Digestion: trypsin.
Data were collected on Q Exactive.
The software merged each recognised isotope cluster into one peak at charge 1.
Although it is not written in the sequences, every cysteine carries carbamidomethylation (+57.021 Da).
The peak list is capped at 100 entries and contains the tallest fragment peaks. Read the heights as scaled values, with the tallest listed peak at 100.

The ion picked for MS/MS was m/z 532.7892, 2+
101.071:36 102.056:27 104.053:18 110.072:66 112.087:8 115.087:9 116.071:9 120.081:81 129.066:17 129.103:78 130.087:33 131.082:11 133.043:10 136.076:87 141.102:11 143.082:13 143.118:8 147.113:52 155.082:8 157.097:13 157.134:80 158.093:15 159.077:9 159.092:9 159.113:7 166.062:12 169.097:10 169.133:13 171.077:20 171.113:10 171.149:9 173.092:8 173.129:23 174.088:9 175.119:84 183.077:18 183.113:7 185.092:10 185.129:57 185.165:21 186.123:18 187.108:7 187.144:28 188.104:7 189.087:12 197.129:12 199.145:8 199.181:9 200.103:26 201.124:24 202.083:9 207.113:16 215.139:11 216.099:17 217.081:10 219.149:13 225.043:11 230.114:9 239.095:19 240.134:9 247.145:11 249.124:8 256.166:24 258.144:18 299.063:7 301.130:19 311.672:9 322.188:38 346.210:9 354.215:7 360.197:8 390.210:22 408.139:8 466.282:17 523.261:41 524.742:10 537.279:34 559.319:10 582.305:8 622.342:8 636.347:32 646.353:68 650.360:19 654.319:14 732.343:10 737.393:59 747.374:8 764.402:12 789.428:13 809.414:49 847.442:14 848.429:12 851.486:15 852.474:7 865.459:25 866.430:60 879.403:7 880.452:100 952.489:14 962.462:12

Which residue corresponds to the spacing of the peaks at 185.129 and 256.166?
The separation is 71.037, consistent with alanine (A) at residue mass 71.037.

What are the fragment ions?
175.119 y1 +R; 559.319 y5; 646.353 y6 +S; 809.414 y7 +Y; 880.452 y8 +A; 185.129 b2 +AI; 256.166 b3 +A; 158.093 y1-NH3; 354.215 y3-NH3; 157.134 a2; 112.087 imm. R-NH3; 136.076 imm. Y

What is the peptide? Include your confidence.
AIAYSTSPVR
Certainty: 0.99
Alternatives: -

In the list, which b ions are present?
b2 and b3.

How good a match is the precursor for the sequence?
The computed m/z is 532.7904; the error is therefore -2.2 ppm.

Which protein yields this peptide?
Uncharacterized protein (Tb11.01.0140, Q384H8), residues 106 to 115.